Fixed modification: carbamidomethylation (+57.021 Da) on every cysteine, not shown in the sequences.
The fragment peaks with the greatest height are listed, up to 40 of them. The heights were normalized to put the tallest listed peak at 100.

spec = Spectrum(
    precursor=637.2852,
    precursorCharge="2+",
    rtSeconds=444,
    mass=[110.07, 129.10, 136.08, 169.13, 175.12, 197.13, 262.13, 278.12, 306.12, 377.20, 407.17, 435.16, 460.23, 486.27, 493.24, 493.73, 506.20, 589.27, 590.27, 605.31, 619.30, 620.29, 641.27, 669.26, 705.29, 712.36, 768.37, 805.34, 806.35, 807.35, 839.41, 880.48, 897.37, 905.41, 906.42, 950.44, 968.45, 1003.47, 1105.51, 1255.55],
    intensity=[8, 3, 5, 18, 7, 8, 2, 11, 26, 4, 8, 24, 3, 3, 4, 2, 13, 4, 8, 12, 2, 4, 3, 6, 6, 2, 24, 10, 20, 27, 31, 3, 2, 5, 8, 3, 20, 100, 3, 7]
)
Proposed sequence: (-17.03)-QGHEAYVEMAR
Confidence in the match: 0.99
Competing matches: none found
Mods: cyclisation to pyroglutamate on the N-terminus; Formula: C54H80N16O18S; Error: +0.1 ppm; Explained intensity: 46%; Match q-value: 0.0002; Precursor neutral mass: 1272.556 Da
Identified fragments:
110.07,Imm-H
136.08,Imm-Y
175.12,y1
278.12,a3
306.12,b3
377.20,y3
407.17,a4
435.16,b4
506.20,b5
605.31,y5
641.27,a6
669.26,b6
768.37,y6
839.41,y7
897.37,b8
950.44,y8-H2O
968.45,y8
1105.51,y9

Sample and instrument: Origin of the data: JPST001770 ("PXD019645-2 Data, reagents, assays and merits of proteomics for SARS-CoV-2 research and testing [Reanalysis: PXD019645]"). Digestion protease: trypsin. The measurements were made on Orbitrap Fusion Lumos.